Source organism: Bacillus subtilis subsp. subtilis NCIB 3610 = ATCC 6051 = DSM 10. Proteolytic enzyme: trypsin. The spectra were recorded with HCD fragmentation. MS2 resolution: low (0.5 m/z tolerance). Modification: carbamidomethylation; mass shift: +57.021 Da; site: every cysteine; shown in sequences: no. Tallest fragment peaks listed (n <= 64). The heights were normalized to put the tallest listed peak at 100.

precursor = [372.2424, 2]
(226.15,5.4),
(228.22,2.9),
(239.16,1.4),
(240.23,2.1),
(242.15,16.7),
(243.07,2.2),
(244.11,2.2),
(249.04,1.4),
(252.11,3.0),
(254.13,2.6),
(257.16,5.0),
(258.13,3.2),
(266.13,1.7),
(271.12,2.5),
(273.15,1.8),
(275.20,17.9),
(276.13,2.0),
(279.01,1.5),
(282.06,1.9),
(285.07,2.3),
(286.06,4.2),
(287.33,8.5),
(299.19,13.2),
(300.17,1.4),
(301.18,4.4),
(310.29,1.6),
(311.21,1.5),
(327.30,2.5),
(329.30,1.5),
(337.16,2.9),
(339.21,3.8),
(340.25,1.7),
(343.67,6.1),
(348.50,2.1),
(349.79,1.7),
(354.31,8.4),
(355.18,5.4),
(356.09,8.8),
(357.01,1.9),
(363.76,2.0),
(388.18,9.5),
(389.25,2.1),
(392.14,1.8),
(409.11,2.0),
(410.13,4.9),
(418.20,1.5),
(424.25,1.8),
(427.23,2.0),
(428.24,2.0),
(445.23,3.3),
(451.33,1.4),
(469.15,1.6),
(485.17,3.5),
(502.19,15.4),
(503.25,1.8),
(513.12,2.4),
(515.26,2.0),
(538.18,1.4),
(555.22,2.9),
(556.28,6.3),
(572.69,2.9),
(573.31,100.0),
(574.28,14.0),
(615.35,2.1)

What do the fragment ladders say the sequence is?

The precursor at m/z 372.2424 with charge 2+ has a neutral mass of 742.470 Da.

In the y series, reading runs from the C-terminus and begins at water plus a proton (19.018):
y2 275.20: +256.18 = maybe K/Q + K/Q
y3 388.18: +112.98 = L/I
y4 502.19: +114.01 = N
y5 573.31: +71.12 = A
Delta mass, final y ion to intact peptide (MH+): 170.17 = a gap that could be A + V, or G + L/I

b series read N-terminus first; origin at a proton (1.007):
b ion 242.15: +241.14 = a gap that could be K/Q + L/I
b ion 356.09: +113.94 = N
Last b ion to whole peptide (MH+, less water): 369.38 = unidentified residues

From these steps alone: [170.17 Da]ANL[256.18 Da]. L = Leu or Ile.

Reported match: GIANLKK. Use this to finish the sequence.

170.17 Da is GI, whose residues add up to 170.106.
256.18 Da is KK, whose residues add up to 256.190.
The whole peptide comes to 742.470 Da, against 742.470 measured.

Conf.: 99%
What each peak is: 242.15 -> b3, 257.16 -> y2-18, 275.20 -> y2, 287.33 -> y5^2, 299.19 -> b6^2, 356.09 -> b4, 357.01 -> b4+i, 388.18 -> y3, 389.25 -> y3+i, 502.19 -> y4, 503.25 -> y4+i, 556.28 -> y5-17, 573.31 -> y5, 574.28 -> y5+i